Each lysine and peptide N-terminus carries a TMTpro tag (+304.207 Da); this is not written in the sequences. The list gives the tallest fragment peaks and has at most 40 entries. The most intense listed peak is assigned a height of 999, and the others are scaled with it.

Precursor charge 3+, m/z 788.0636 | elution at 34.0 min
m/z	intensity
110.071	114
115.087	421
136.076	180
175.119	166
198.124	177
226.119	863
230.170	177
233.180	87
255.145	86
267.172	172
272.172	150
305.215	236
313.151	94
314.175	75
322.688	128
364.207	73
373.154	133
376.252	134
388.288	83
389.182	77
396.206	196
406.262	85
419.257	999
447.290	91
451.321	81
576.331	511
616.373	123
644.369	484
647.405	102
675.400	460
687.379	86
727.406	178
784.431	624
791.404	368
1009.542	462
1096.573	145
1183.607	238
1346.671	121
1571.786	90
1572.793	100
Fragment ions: y1 (175.119) | y2 (272.172) | y7 (687.379) | y8 (784.431) | y10 (1009.542) | y11 (1096.573) | y12 (1183.607) | y13 (1346.671) | y15 (1571.786) | b1 (419.257) | b3 (644.369) | b4 (791.404) | y2-NH3 (255.145) | b4-CH4SO (727.406) | a3 (616.373) | int(PQ-CO) (198.124) | int(PQ) (226.119) | int(SPQ) (313.151) | int(PQM[Oxidation]) (373.154) | int(PQY) (389.182) | imm Y (136.076) | intact tag (305.215) | y15 13C (1572.793)
Peptide call: NPQM[Oxidation]PQYSSPQPGSALSPR [near certain]
Modifications: oxidation on M4 | Backbone bonds with an ion: 11 of 18 | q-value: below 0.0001 | Protein: AT-rich interactive domain-containing protein 1A (ARID1A, O14497) | Location: 756-774 | Neutral mass: 2361.169 Da | Residues whose order the peaks leave open: P2-Q3, P5-Q6, P10-Q11, G13-S17

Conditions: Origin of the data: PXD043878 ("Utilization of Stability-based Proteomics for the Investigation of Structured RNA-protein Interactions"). Source species: Homo sapiens. Sample details: strain: LNCaP; material: nuclear lysate. The digesting enzyme was trypsin. Tandem mass spectra were obtained on Orbitrap Exploris 480 by means of HCD fragmentation.